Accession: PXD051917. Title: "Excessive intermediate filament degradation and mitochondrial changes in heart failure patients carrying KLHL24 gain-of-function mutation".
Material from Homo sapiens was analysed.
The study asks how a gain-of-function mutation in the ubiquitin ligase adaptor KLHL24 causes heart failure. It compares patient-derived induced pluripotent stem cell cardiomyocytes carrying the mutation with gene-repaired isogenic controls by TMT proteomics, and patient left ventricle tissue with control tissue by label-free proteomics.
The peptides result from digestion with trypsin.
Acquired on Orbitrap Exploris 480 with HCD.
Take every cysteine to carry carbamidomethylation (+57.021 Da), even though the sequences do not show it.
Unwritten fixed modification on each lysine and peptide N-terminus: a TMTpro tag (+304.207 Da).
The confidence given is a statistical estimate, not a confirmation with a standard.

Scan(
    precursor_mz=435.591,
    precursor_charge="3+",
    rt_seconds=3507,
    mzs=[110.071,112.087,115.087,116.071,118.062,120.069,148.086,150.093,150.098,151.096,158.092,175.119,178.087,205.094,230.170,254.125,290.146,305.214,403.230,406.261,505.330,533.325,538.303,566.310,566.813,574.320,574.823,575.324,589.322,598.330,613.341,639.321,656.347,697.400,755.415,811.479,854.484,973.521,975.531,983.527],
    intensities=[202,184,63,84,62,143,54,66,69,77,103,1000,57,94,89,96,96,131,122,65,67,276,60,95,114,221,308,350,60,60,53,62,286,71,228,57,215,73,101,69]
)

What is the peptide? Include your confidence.
EVVNRLDR - confident

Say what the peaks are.
imm R-NH3 = 112.09 | y1-NH3 = 158.09 | y1 = 175.12 | y2 = 290.15 | cleaved tag = 305.21 | y3 = 403.23 | a1 = 406.26 | a2 = 505.33 | b2 = 533.33 | y5-NH3 = 656.35 | y6-NH3 = 755.42 | y7-NH3 = 854.48